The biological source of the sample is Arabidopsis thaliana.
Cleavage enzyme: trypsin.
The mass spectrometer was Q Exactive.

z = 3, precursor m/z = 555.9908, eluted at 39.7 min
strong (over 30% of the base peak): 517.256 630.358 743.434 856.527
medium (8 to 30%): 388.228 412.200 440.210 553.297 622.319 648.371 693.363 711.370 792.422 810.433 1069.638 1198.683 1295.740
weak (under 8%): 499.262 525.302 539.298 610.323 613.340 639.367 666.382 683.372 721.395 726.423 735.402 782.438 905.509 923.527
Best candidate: VASLPEGGVLLLENVR [99%]
Mass error: +2.7 ppm
Bond coverage: 8 of 15
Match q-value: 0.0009
Precursor neutral mass: 1664.951 Da
Specificity: one end was not made by the enzyme
Residues the ladder does not order: V1-L4, L12-E13, N14-R16
Peak labels:
- y3+, 388.228
- y5+, 630.358
- y6+, 743.434
- y7+, 856.527
- y10+, 1069.638
- y11+, 1198.683
- y12+, 1295.740
- y12++, 648.371
- b8+, 711.370
- b9+, 810.433
- b10+, 923.527
- y4-H2O+, 499.262
- y5-NH3+, 613.340
- y6-NH3+, 726.423
- y12-H2O++, 639.367
- b8-H2O+, 693.363
- b9-H2O+, 792.422
- b10-H2O+, 905.509
- a8+, 683.372
- a9+, 782.438
- PEGGVL internal, 553.297